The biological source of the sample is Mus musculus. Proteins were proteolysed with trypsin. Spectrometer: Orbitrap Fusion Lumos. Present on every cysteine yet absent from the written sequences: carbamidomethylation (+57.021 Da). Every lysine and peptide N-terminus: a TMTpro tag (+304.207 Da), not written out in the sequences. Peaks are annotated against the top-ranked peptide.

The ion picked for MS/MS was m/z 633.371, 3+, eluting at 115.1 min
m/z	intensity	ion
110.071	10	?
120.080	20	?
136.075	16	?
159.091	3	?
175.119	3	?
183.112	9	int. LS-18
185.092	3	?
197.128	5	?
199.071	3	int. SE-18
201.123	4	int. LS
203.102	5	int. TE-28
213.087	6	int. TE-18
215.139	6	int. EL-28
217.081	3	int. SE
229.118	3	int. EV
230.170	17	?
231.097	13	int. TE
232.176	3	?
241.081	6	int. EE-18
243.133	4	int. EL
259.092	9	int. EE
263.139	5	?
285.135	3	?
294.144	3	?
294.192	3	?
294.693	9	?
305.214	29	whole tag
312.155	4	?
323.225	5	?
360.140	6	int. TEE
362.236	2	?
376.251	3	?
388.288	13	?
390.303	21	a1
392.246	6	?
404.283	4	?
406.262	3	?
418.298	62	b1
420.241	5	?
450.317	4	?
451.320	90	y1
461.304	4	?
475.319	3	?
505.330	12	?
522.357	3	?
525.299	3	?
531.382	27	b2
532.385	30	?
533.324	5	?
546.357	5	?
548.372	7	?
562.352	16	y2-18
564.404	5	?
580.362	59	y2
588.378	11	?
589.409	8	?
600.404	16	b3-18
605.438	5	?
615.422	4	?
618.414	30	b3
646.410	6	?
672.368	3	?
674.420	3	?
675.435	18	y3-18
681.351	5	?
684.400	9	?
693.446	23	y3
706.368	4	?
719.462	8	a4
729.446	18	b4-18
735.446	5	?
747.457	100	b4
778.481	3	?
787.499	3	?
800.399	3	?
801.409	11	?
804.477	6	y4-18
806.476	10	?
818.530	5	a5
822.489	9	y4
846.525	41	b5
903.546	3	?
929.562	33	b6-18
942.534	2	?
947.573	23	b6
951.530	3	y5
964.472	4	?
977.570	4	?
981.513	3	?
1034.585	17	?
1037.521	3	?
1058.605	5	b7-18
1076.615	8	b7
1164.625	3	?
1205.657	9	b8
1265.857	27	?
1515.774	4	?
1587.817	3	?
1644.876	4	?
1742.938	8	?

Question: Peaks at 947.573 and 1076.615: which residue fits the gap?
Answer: The residue matching the gap of 129.042 is glutamate (E), residue mass 129.043.

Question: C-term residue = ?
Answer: The residue is lysine (K).

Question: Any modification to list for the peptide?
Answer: Nope.

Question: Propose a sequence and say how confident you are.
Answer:
#1 LLSEVTEELEK 99%

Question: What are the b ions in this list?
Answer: b1, b2, b3, b4, b5, b6, b7 and b8.

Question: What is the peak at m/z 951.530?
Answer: The ion y5 accounts for m/z 951.530: the last 5 residues (EELEK), charge 1+.

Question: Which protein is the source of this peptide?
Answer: Intraflagellar transport protein 57 homolog (Ift57, Q8BXG3), residues 345 to 355.